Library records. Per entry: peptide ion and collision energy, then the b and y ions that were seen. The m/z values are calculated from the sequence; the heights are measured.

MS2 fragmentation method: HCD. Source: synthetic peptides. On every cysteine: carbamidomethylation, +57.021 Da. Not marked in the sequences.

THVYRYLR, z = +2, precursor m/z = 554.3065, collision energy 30
> 175.12|85% <y1>
> 239.11|100% <b2>
> 338.18|37% <b3>
> 435.25|12% <y6^2>
> 467.25|5% <b7^2>
> 503.78|26% <y7^2>
> 657.35|5% <b5>
> 770.43|5% <y5>
> 820.41|6% <b6>
> 869.50|14% <y6>
> 933.49|36% <b7>

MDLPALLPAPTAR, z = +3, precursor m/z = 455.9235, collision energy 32
> 175.12|13% <y1>
> 222.63|1% <y4^2>
> 246.16|3% <y2>
> 247.07|9% <b2>
> 258.15|1% <y5^2>
> 306.68|26% <y6^2>
> 347.20|2% <y3>
> 360.16|12% <b3>
> 444.26|54% <y4>
> 457.21|3% <b4>
> 515.29|19% <y5>
> 528.25|38% <b5>
> 612.35|100% <y6>
> 641.33|25% <b6>
> 725.43|2% <y7>
> 754.42|3% <b7>
> 838.51|1% <y8>
> 1006.60|1% <y10>

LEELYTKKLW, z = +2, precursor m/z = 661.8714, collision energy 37
> 205.10|22% <y1>
> 243.13|100% <b2>
> 318.18|9% <y2>
> 338.21|1% <y5^2>
> 372.18|48% <b3>
> 419.74|4% <y6^2>
> 446.28|21% <y3>
> 476.29|4% <y7^2>
> 485.26|6% <b4>
> 540.81|2% <y8^2>
> 574.37|12% <y4>
> 605.33|2% <y9^2>
> 648.32|1% <b5>
> 675.42|13% <y5>
> 749.37|1% <b6>
> 838.48|11% <y6>
> 951.57|4% <y7>
> 1005.56|6% <b8>
> 1080.61|2% <y8>
> 1118.65|2% <b9>
> 1209.65|1% <y9>

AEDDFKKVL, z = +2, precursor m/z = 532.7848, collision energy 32
> 132.10|37% <y1>
> 201.09|100% <b2>
> 231.17|23% <y2>
> 316.11|9% <b3>
> 317.72|12% <y5^2>
> 359.27|37% <y3>
> 375.23|21% <y6^2>
> 431.14|17% <b4>
> 432.74|65% <y7^2>
> 467.24|22% <b8^2>
> 487.36|16% <y4>
> 497.27|39% <y8^2>
> 578.21|11% <b5>
> 634.43|22% <y5>
> 749.46|15% <y6>
> 834.40|33% <b7>
> 864.48|71% <y7>
> 933.47|12% <b8>

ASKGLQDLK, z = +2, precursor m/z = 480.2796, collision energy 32
> 147.11|42% <y1>
> 159.08|11% <b2>
> 260.20|98% <y2>
> 287.17|4% <b3>
> 293.17|1% <b6^2>
> 344.19|7% <b4>
> 350.68|2% <b7^2>
> 375.22|12% <y3>
> 401.25|38% <y7^2>
> 407.23|1% <b8^2>
> 444.76|35% <y8^2>
> 457.28|8% <b5>
> 503.28|10% <y4>
> 585.34|4% <b6>
> 616.37|11% <y5>
> 673.39|100% <y6>
> 700.36|30% <b7>
> 801.48|19% <y7>
> 813.45|3% <b8>
> 888.51|5% <y8>

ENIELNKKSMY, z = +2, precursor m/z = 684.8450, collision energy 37
> 182.08|19% <y1>
> 244.09|100% <b2>
> 313.12|9% <y2>
> 357.18|23% <b3>
> 400.15|1% <y3>
> 442.24|2% <y7^2>
> 485.27|3% <b8^2>
> 486.22|5% <b4>
> 506.76|3% <y8^2>
> 528.25|28% <y4>
> 563.30|3% <y9^2>
> 599.30|2% <b5>
> 620.32|1% <y10^2>
> 656.34|13% <y5>
> 770.39|13% <y6>
> 841.44|1% <b7>
> 883.47|11% <y7>
> 1012.51|10% <y8>
> 1056.57|2% <b9>
> 1125.60|2% <y9>

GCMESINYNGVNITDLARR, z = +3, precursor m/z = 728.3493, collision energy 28
> 175.12|8% <y1>
> 218.06|88% <b2>
> 258.17|1% <y4^2>
> 349.10|20% <b3>
> 478.14|9% <b4>
> 479.78|3% <y8^2>
> 515.34|16% <y4>
> 557.82|100% <y10^2>
> 565.17|6% <b5>
> 614.84|7% <y11^2>
> 678.26|2% <b6>
> 696.37|6% <y12^2>
> 753.39|22% <y13^2>
> 809.94|11% <y14^2>
> 853.45|25% <y15^2>
> 917.97|17% <y16^2>
> 983.49|19% <y17^2>
> 1114.63|7% <y10>

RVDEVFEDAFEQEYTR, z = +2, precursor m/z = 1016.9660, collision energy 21
> 175.12|11% <y1>
> 371.20|62% <b3>
> 439.23|13% <y3>
> 500.25|13% <b4>
> 696.33|21% <y5>
> 875.43|13% <b7>
> 990.45|96% <b8>
> 1043.48|100% <y8>
> 1158.51|11% <y9>
> 1337.60|15% <b11>
> 1533.69|8% <y12>
> 1594.70|8% <b13>
> 1662.73|31% <y13>

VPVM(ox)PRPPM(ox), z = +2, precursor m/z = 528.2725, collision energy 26
> 166.05|10% <y1>
> 197.13|13% <b2>
> 263.11|1% <y2>
> 296.20|5% <b3>
> 307.16|1% <y5^2>
> 360.16|3% <y3>
> 380.68|4% <y6^2>
> 430.21|6% <y7^2>
> 443.23|14% <b4>
> 478.74|100% <y8^2>
> 516.26|1% <y4>
> 613.31|35% <y5>
> 760.35|16% <y6>
> 859.42|14% <y7>
> 956.47|2% <y8>

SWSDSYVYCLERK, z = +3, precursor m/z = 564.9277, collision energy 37
> 147.11|13% <y1>
> 274.12|28% <b2>
> 303.21|15% <y2>
> 353.19|3% <y5^2>
> 432.26|10% <y3>
> 434.72|9% <y6^2>
> 484.26|8% <y7^2>
> 545.34|16% <y4>
> 609.30|9% <y9^2>
> 666.82|3% <y10^2>
> 705.37|42% <y5>
> 710.33|3% <y11^2>
> 868.43|100% <y6>
> 967.50|39% <y7>
> 1130.57|8% <y8>
> 1217.60|5% <y9>

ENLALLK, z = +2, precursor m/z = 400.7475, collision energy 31
> 147.11|100% <y1>
> 244.09|15% <b2>
> 260.20|93% <y2>
> 279.20|2% <y5^2>
> 357.18|3% <b3>
> 373.28|65% <y3>
> 428.21|2% <b4>
> 444.32|85% <y4>
> 541.30|1% <b5>
> 557.40|33% <y5>
> 671.45|8% <y6>